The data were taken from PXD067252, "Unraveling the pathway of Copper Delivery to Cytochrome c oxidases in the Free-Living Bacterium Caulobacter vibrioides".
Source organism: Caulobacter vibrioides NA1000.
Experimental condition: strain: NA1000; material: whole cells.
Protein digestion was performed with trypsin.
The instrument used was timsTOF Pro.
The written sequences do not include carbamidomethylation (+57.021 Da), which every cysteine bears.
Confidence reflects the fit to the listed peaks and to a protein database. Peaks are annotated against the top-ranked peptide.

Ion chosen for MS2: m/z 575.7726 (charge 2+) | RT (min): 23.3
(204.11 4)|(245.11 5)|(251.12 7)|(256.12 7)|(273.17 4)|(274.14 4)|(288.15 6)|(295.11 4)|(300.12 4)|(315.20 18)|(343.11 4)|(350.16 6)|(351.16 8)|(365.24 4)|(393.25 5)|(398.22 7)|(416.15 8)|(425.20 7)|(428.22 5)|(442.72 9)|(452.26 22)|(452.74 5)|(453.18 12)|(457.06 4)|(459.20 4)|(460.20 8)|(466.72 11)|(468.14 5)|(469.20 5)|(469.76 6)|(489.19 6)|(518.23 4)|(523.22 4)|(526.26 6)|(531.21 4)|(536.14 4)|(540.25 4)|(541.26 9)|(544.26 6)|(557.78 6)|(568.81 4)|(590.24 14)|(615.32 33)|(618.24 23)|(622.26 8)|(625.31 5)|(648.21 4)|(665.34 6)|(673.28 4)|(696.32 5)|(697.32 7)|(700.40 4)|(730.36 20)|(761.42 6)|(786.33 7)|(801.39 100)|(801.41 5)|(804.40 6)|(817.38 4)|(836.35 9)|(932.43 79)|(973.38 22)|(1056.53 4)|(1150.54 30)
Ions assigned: 315.20 = y3 +PAK, 452.26 = y4 +H, 615.32 = y5 +Y, 730.36 = y6 +D, 801.39 = y7 +A, 932.43 = y8 +M, 466.72 = y8 2+, 540.25 = y9 2+ +F, 350.16 = b3 +AFM, 836.35 = b7, 1150.54 = precursor, 416.15 = internal-DYH
Putative peptide: AFMADYHPAK
Chance of being right: 99%
Elemental formula: C53H75N13O14S
Precursor error: +2.5 ppm
Share of listed intensity explained: 51%
Cleavages seen: 7 of 9
Protein's organism: Caulobacter vibrioides
Measured neutral mass: 1149.531 Da